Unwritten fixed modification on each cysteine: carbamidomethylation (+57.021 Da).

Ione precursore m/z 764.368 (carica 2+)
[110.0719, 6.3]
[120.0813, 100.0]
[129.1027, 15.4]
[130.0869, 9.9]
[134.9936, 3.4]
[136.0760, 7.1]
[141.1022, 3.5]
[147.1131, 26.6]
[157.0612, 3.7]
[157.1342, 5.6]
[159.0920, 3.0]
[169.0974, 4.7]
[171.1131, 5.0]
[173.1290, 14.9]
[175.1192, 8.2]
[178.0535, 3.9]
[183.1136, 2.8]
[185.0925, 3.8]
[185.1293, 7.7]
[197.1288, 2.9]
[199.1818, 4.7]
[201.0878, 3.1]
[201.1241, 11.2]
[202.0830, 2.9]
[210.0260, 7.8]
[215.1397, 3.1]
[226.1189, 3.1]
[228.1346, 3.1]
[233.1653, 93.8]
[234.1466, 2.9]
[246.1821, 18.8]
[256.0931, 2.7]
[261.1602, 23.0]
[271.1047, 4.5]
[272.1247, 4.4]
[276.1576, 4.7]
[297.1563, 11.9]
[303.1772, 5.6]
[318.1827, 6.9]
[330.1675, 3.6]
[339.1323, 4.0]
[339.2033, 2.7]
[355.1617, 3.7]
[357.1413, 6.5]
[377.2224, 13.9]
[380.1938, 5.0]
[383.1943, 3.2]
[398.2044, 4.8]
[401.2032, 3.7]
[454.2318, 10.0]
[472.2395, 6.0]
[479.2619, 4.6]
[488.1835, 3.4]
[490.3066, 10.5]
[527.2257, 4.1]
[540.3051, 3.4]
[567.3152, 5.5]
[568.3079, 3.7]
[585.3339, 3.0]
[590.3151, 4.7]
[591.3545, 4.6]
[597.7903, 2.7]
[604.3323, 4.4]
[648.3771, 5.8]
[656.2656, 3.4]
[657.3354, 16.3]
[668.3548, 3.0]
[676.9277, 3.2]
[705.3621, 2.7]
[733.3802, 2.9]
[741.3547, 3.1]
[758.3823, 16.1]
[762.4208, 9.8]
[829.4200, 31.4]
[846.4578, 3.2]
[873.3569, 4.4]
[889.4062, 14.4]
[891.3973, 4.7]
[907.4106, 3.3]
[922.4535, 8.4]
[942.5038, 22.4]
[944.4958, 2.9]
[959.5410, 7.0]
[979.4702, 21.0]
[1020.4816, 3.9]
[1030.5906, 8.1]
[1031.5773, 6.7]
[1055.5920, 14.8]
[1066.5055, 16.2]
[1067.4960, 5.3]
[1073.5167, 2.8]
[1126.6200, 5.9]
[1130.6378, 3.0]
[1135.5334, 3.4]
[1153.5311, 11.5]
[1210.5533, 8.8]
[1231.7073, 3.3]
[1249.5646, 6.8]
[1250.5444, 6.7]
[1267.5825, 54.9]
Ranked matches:
1) FLGGSSGCNGTLMVK, probability 0.99
Monoisotopic mass: 1526.7221 Da; Explained intensity: 53%; Bond coverage: 13 of 14; Neutral mass: 1526.721 Da
Fragment annotation: {"F immonium": 120.0813, "y1-H2O": 129.1027, "y1-NH3": 130.0869, "y1": 147.1131, "internal-LG": 171.1131, "internal-TL-H2O": 197.1288, "internal-GGS": 202.0830, "internal-TL": 215.1397, "internal-LGG": 228.1346, "a2": 233.1653, "y2": 246.1821, "b2": 261.1602, "b3": 318.1827, "y3": 377.2224, "y4": 490.3066, "y5": 591.3545, "y6": 648.3771, "y7": 762.4208, "y8": 922.4535, "y9": 979.4702, "y10": 1066.5055, "y11-H2O": 1135.5334, "y11": 1153.5311, "y12": 1210.5533, "y13-H2O": 1249.5646, "y13-NH3": 1250.5444, "y13": 1267.5825}

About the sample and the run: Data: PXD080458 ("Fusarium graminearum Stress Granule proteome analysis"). Sample organism: Fusarium graminearum. The sample: extract: stress granule-enriched fraction. Enzyme used for proteolysis: trypsin. Data were collected on Q Exactive.